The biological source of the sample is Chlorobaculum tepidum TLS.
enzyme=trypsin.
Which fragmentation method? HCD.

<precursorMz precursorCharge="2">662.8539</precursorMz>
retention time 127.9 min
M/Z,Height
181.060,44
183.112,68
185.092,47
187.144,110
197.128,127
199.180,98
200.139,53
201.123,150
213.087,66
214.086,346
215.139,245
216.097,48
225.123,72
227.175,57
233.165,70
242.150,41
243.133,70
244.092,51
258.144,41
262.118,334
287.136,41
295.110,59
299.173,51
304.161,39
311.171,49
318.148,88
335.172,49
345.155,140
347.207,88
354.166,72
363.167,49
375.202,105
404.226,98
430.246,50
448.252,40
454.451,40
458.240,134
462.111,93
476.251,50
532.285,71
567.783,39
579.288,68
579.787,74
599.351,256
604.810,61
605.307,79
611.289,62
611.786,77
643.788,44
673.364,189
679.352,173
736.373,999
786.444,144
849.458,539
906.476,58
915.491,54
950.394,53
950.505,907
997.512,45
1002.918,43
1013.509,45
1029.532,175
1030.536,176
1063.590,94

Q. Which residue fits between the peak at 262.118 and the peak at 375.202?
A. The distance between the peaks is 113.084, which fits the residue mass of leucine or isoleucine (L/I), 113.084.

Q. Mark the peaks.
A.
y3 +TAR	347.207
y4 +G	404.226
y5 +Q	532.285
y6 +F	679.352
y7 +G	736.373
y8 +I	849.458
y9 +T	950.505
y10 +I	1063.590
b3 +GGF	262.118
b4 +I	375.202
b5 +T	476.251
b5-18	458.240
a5	448.252
internal-IT-28	187.144
internal-IT-18	197.128
internal-IT	215.139
internal-QGT	287.136

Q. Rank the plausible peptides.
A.
#1 GGFITIGFQGTAR 99%